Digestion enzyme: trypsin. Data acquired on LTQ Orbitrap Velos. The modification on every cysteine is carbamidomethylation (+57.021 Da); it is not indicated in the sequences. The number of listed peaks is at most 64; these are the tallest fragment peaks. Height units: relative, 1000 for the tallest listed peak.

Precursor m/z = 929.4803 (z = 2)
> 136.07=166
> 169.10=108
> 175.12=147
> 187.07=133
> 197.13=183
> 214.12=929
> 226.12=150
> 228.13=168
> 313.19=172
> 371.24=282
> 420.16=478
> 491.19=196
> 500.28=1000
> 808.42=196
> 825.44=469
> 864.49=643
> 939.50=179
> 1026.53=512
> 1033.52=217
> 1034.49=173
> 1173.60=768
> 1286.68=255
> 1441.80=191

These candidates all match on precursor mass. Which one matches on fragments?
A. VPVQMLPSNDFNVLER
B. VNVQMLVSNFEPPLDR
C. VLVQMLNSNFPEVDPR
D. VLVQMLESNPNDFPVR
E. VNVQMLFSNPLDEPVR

E
Matches among the b and y ions: 2 for A, 6 for B, 1 for C, 2 for D and 11 for E.

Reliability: near certain, 99%
Marked peaks: 175.12 -> y1, 371.24 -> y3, 500.28 -> y4, 825.44 -> y7, 939.50 -> y8, 1026.53 -> y9, 1173.60 -> y10, 1286.68 -> y11, 214.12 -> b2, 313.19 -> b3, 1033.52 -> b9, 808.42 -> y7-NH3, 197.13 -> int(PV), 228.13 -> int(VQ)